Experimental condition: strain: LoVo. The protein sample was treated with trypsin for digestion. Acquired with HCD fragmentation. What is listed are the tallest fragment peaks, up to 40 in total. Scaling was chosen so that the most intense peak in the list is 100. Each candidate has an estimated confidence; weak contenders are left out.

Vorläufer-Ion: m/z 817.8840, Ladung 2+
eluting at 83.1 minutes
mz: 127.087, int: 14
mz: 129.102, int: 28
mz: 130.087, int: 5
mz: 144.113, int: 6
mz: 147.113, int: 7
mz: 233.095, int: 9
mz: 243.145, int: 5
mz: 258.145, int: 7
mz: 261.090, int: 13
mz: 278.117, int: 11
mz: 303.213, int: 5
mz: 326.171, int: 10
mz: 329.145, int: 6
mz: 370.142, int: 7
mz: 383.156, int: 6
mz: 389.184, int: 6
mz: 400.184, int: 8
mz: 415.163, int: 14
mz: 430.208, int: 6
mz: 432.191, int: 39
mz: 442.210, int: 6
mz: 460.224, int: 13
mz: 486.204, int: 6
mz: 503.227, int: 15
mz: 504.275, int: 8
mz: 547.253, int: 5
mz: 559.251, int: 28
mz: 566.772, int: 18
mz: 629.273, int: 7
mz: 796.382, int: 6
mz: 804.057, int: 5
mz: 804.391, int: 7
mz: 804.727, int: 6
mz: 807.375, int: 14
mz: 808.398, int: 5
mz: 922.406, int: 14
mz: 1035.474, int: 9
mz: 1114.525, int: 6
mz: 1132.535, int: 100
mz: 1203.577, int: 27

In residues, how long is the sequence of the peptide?
14 residues.

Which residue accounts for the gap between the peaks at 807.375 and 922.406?
Measured gap 115.031 versus residue mass 115.027: a match to aspartate (D).

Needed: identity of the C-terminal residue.
Residue: lysine (K).

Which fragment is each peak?
147.113	y1 +K
807.375	y7
922.406	y8 +D
1035.474	y9 +I
1132.535	y10 +P
566.772	y10++
1203.577	y11 +A
432.191	b3 +[+43.0058]-MEK
503.227	b4 +A
129.102	y1-H2O
130.087	y1-NH3
258.145	y2-H2O
1114.525	y10-H2O
415.163	b3-NH3
486.204	b4-NH3
326.171	int(PID)
629.273	int(PIDTSD)

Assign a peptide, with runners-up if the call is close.
[+43.0058]-MEKAPIDTSDVEEK (98%)